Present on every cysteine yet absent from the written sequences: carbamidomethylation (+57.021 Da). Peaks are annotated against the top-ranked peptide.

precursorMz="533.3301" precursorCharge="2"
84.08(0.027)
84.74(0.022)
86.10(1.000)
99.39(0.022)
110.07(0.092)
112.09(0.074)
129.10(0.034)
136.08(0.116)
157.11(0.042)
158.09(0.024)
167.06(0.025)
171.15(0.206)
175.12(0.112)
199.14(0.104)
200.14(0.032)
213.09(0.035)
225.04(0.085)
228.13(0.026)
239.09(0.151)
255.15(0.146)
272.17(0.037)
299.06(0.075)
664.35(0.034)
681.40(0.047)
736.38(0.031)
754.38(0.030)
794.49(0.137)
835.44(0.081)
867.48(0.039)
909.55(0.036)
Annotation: 175.12 y1; 272.17 y2; 909.55 y8; 681.40 b6; 794.49 b7; 157.11 y1-H2O; 158.09 y1-NH3; 255.15 y2-NH3; 228.13 LN internal; 86.10 Imm-L/I; 112.09 Imm-R-NH3
Match: RLNTPVIPR
ID confidence: confident, 99%
Mods: none; Calculated mass: 1064.6455 Da; Mass error: +0.2 ppm; Bonds covered: 4 of 8; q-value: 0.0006; Neutral mass: 1064.646 Da

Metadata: Organism: Microbacterium sp. Conditions of this sample: strain: HG3. The sample was digested using trypsin. Acquisition was done on Q Exactive HF.